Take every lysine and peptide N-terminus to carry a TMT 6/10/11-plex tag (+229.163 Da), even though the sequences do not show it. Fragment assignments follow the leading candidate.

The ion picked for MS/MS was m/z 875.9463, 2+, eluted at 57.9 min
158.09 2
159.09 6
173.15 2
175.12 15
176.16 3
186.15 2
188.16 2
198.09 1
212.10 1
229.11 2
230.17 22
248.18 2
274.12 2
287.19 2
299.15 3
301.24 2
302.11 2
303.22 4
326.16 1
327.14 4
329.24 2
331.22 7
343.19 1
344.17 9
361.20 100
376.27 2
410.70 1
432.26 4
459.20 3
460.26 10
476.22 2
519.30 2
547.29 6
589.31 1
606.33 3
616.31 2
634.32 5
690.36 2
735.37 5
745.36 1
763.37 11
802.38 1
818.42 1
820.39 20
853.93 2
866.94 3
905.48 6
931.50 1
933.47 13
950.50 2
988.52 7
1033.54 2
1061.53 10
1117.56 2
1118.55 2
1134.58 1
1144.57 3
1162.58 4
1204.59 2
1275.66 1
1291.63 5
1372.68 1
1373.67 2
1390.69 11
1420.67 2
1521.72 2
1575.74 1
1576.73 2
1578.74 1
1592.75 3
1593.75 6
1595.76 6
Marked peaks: 175.12: y1, 361.20: y2, 476.22: y3, 589.31: y4, 690.36: y5, 818.42: y6, 931.50: y7, 988.52: y8, 1117.56: y9, 1204.59: y10, 1291.63: y11, 1420.67: y12, 331.22: b1, 460.26: b2, 547.29: b3, 634.32: b4, 763.37: b5, 820.39: b6, 933.47: b7, 1061.53: b8, 1162.58: b9, 1275.66: b10, 1390.69: b11, 158.09: y1-NH3, 343.19: y2-H2O, 344.17: y2-NH3, 459.20: y3-NH3, 616.31: b4-H2O, 745.36: b5-H2O, 802.38: b6-H2O, 1144.57: b9-H2O, 1372.68: b11-H2O, 1373.67: b11-NH3, 303.22: a1, 432.26: a2, 519.30: a3, 606.33: a4, 735.37: a5, 905.48: a7, 1033.54: a8, 1134.58: a9, 866.94: parent-H2O++, 274.12: int DW-CO, 302.11: int DW, 159.09: immonium W, 230.17: cleaved tag
Plausible peptides:
1) TESSEGLQTIDWR: 99%
Modifications: only the fixed ones
Chemical formula: C72[13C]4H120N19[15N]O27
Calculated mass: 1749.8736 Da
Mass error: +2.5 ppm
Intensity explained: 85%
Backbone bonds with an ion: 12 of 12
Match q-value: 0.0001
From protein: Signal recognition particle subunit SRP68 (Srp68, Q9VSS2)
Position in protein: 259-271
Measured neutral mass: 1749.878 Da
Stretches of unproven order: none

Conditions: Organism(s): Drosophila melanogaster. Experimental condition: run type: fraction series; strain: w1118; material: thorax (skeletal muscle), male; mixed conditions: age 1 week and 8 weeks; fraction: 6. Digestion enzyme: trypsin. Instrument: Orbitrap Fusion, HCD.